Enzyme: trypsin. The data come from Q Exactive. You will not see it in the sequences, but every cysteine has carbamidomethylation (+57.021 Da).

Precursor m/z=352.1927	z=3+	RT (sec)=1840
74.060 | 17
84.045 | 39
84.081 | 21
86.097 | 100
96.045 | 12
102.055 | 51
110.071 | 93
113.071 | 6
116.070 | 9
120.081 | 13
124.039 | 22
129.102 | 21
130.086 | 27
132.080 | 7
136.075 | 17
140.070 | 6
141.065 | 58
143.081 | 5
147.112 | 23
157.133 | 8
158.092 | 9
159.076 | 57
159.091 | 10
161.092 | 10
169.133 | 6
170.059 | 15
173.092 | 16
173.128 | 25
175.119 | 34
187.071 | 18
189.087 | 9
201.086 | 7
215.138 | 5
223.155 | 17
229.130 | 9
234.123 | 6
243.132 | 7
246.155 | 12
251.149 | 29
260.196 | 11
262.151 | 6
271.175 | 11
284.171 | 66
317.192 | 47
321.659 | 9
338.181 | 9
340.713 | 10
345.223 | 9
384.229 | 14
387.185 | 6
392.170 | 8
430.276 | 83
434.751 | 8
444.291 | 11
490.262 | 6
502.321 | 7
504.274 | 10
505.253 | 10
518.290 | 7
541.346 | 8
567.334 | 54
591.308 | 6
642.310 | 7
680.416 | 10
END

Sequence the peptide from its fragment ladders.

With a charge of 3+, the precursor at m/z 352.1927 amounts to 1053.556 Da as a neutral molecule.

We read the y series from the C-terminus, starting from water plus a proton (19.018):
y1 175.119: +156.101 = R
y2 246.155: +71.036 = A
y3 317.192: +71.037 = A
y4 430.276: +113.084 = L/I
y5 567.334: +137.058 = H
y6 680.416: +113.082 = L/I
Step from the final y ion to the whole peptide (MH+): 374.15 = unidentified residues

Result: {374.15}LHLAAR, incomplete where a mass is shown. Leu and Ile weigh the same, so both are written L.

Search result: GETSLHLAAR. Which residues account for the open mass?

GETS accounts for the 374.15 gap (calc. 374.144).
Whole peptide: calculated 1053.557 Da, measured 1053.556.

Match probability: 0.99
What each peak is:
74.060	imm(T)
84.045	imm(E-18)
86.097	imm(L/I)
102.055	imm(E)
110.071	imm(H)
143.081	int. AA
158.092	y_1-17
159.076	a_2
161.092	int. TS-28
175.119	y_1
187.071	b_2
189.087	int. TS
223.155	int. LH-28
229.130	y_2-17
246.155	y_2
251.149	int. LH
284.171	y_5^2
317.192	y_3
338.181	int. SLH
340.713	y_6^2
384.229	y_7^2
430.276	y_4
434.751	y_8^2
567.334	y_5
680.416	y_6